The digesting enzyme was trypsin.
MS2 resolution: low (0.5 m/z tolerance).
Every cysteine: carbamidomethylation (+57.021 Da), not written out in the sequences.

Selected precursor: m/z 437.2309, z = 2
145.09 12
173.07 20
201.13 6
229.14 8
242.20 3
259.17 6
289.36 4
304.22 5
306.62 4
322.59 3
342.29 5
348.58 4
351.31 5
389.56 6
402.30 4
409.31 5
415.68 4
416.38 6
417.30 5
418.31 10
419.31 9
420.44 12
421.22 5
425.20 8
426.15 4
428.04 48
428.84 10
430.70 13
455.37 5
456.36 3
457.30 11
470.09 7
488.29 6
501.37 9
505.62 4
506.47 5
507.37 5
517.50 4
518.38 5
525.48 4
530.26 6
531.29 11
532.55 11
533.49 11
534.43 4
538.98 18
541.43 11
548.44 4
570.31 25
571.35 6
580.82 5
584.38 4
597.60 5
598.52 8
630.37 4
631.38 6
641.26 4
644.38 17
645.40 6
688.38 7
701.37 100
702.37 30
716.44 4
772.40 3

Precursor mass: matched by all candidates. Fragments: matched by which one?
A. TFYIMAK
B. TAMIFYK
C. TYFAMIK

B, that is, TAMIFYK.

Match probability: 90%
Fragment matches: a2 = 145.09 | b2 = 173.07 | b3 = 304.22 | parent-H2O++ = 428.04 | y3 = 457.30 | y4 = 570.31 | y4 M+1 = 571.35 | y5 = 701.37 | y5 M+1 = 702.37 | y6 = 772.40